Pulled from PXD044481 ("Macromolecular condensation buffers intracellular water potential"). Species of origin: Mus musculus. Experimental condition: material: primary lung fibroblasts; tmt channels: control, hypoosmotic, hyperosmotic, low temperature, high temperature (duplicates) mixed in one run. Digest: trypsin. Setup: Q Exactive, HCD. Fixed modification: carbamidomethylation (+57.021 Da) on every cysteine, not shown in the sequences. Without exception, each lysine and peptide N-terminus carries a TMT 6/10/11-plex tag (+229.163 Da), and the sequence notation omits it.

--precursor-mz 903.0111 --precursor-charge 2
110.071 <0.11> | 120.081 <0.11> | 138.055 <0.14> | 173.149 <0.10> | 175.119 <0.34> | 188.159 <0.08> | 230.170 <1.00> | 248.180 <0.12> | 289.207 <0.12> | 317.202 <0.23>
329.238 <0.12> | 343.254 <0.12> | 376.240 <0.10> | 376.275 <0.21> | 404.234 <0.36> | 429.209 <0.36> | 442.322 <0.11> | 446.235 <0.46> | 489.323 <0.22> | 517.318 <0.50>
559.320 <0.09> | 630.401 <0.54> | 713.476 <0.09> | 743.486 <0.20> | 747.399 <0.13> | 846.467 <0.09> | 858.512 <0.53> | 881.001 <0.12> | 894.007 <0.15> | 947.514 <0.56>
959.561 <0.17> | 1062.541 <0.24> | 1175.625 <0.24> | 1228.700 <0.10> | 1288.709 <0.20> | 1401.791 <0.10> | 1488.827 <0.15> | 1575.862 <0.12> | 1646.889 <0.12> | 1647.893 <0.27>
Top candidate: SSLLLDTVTSIPSSR
Match probability: 0.99
Molecular formula: C75[13C]4H138N19[15N]O27
Error: -3.8 ppm
Bond coverage: 11 of 14
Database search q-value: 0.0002
Protein: Microtubule-associated protein 1A (Map1a, Q9QYR6)
Location: 864-878
Taxon: Mus musculus
Neutral mass: 1804.008 Da
Order taken from the database: T9-S10, P12-S14
Peak labels: 230.170: whole tag, 947.514: y9, 630.401: b4, 858.512: b6, 517.318: b3, 446.235: y4, 429.209: y4-NH3, 404.234: b2, 175.119: y1, 1175.625: y11, 1062.541: y10, 317.202: b1, 489.323: a3, 743.486: b5, 1288.709: y12, 959.561: b7, 894.007: p-H2O++, 1488.827: y14, 747.399: y7, 289.207: a1, 376.240: a2, 1228.700: b10-H2O, 1401.791: y13, 846.467: y8, 559.320: y5